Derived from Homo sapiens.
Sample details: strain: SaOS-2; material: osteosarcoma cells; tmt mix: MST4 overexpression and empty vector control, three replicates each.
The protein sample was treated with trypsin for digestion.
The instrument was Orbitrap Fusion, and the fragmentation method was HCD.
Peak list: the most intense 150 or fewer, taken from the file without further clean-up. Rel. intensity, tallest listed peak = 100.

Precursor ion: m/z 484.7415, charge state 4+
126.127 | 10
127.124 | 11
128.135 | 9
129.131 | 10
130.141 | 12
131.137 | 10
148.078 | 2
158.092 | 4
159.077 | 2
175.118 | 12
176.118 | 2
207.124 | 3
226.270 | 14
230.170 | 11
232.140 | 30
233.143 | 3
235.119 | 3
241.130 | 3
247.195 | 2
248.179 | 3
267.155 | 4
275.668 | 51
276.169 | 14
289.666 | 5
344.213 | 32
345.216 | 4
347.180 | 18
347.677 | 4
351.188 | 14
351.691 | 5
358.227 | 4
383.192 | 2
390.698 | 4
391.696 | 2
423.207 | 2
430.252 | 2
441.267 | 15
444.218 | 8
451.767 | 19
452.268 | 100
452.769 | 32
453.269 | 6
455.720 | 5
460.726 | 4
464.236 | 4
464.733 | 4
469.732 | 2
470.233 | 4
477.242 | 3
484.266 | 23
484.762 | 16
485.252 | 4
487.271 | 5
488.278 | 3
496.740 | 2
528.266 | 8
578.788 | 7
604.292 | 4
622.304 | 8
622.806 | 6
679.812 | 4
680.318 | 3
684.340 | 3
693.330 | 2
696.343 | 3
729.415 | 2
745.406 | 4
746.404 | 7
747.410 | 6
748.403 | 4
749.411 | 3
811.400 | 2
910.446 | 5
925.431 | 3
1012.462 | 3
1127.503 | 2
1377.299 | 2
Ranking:
#1 [TMT6plex]-NPHDSTGAPETRPDGR | 0.99
Mods: a TMT 6/10/11-plex tag on the N-terminus | Theoretical neutral mass: 1934.9398 Da | Explained intensity: 43% | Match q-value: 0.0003 | Residues whose order the peaks leave open: P9-E10, T11-R12, P13-D14
Ion assignments: [(126.13, "reporter"), (127.12, "reporter"), (128.14, "reporter"), (129.13, "reporter"), (130.14, "reporter"), (131.14, "reporter"), (158.09, "y1-NH3"), (175.12, "y1"), (230.17, "intact tag"), (232.14, "y2"), (233.14, "y2+i"), (289.67, "b3^2"), (344.21, "b1"), (345.22, "b1+i"), (347.18, "b4^2"), (351.19, "y6^2"), (351.69, "y6^2+i"), (390.70, "b5^2"), (441.27, "b2"), (444.22, "y4"), (455.72, "y8-NH3^2"), (460.73, "b7-H2O^2"), (464.24, "y8^2"), (469.73, "b7^2"), (470.23, "internal TRPD"), (496.74, "b8-NH3^2"), (528.27, "y10^2"), (578.79, "y11^2"), (622.30, "y12^2"), (622.81, "y12^2+i"), (679.81, "y13^2"), (680.32, "y13^2+i"), (684.34, "y6-NH3"), (910.45, "y8-NH3")]